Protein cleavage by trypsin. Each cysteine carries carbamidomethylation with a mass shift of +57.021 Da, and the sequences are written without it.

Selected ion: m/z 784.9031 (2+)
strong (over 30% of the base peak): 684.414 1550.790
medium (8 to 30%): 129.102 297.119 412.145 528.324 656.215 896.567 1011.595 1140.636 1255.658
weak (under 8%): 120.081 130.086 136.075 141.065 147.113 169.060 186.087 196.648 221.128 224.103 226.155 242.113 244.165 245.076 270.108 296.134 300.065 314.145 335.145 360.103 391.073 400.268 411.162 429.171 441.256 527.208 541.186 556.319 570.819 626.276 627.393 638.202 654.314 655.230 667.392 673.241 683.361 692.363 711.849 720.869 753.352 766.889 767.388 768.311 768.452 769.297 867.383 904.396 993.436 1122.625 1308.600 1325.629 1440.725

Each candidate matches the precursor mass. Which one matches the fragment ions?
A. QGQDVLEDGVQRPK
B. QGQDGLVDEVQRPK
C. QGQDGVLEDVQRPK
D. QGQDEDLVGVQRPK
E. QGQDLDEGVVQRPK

Choose D, QGQDEDLVGVQRPK. b and y ion matches: 17 for A, 16 for B, 16 for C, 20 for D and 16 for E.

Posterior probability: 0.99
Peak assignments:
  129.102 y1-H2O
  130.086 y1-NH3
  147.113 y1
  169.060 b2-NH3
  186.087 b2
  226.155 y2-H2O
  244.165 y2
  245.076 int(DE)
  296.134 b3-H2O
  297.119 b3-NH3
  314.145 b3
  360.103 int(DED)
  400.268 y3
  411.162 b4-H2O
  412.145 b4-NH3
  429.171 b4
  441.256 int(GVQR)
  528.324 y4
  541.186 b5-NH3
  570.819 y10 2+
  627.393 y5
  654.314 b12-H2O 2+
  655.230 b6-H2O
  656.215 b6-NH3
  667.392 y6-NH3
  673.241 b6
  683.361 y12-H2O 2+
  684.414 y6
  692.363 y12 2+
  711.849 b13 2+
  720.869 y13 2+
  768.311 b7-H2O
  769.297 b7-NH3
  867.383 b8-H2O
  896.567 y8
  1011.595 y9
  1122.625 y10-H2O
  1140.636 y10
  1255.658 y11
  1308.600 b12-NH3
  1325.629 b12
  1440.725 y13